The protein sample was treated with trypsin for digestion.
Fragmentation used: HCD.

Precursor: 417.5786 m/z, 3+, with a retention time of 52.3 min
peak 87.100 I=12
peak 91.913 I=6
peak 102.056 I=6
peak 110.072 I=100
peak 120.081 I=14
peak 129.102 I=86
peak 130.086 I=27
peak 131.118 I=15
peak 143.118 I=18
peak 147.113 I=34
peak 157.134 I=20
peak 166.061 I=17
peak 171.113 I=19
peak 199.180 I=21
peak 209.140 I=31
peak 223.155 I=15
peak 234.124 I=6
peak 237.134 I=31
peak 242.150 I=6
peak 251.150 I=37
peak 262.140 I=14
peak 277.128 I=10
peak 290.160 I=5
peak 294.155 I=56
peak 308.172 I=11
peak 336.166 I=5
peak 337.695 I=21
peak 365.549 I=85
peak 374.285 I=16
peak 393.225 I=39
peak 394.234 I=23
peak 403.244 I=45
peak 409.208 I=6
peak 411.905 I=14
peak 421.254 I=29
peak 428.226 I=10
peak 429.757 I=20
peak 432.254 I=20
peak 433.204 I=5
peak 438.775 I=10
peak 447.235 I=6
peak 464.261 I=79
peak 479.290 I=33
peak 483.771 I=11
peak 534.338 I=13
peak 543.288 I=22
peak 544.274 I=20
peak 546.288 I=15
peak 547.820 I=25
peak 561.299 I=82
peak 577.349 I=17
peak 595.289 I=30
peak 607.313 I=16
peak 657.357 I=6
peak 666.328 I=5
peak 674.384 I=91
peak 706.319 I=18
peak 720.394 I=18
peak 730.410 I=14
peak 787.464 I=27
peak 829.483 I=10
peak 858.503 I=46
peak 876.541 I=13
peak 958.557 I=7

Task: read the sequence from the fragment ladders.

The precursor has m/z 417.5786 and charge 3+, which gives a neutral mass of 1249.714 Da.

With water plus a proton (19.018) as the starting point, the y ladder from the C-terminus reads:
y1 147.113: +128.095 = K
y3 432.254: +285.141 = possibly E + R, or V + W (order not shown)
y4 561.299: +129.045 = E
y5 674.384: +113.085 = L/I
y6 787.464: +113.080 = L/I
y7 858.503: +71.039 = A
From the last y ion to the intact peptide (MH+): 392.22 = an open gap

b ladder, read from the N-terminal end, beginning with a proton (1.007):
b2 294.155: +293.148 = possibly H + R (order not shown)
b3 393.225: +99.070 = V
b4 464.261: +71.036 = A
b5 577.349: +113.088 = L/I

Putting the steps together: [293.148]VALLE[285.141]K. This is not a full sequence. L stands for leucine or isoleucine, which have the same mass.

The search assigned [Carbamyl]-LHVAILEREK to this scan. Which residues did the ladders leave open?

Gap 293.148 -> [Carbamyl]-LH (293.149)
Gap 285.141 -> RE (285.144)
Total: 1249.714 Da calculated, 1249.714 Da from the precursor.

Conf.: confident, 99%
Identified fragments: 102.056 = E immonium | 110.072 = H immonium | 129.102 = a1 | 130.086 = y1-NH3 | 143.118 = internal-VA-CO | 147.113 = y1 | 171.113 = internal-VA | 209.140 = internal-HV-CO | 237.134 = internal-HV | 294.155 = b2 | 308.172 = internal-HVA | 337.695 = y5++ | 365.549 = y9+++ | 393.225 = b3 | 394.234 = y6++ | 411.905 = prec-NH3+++ | 421.254 = internal-HVAI | 429.757 = y7++ | 432.254 = y3 | 464.261 = b4 | 479.290 = y8++ | 543.288 = y4-H2O | 544.274 = y4-NH3 | 547.820 = y9++ | 561.299 = y4 | 577.349 = b5 | 657.357 = y5-NH3 | 674.384 = y5 | 787.464 = y6 | 858.503 = y7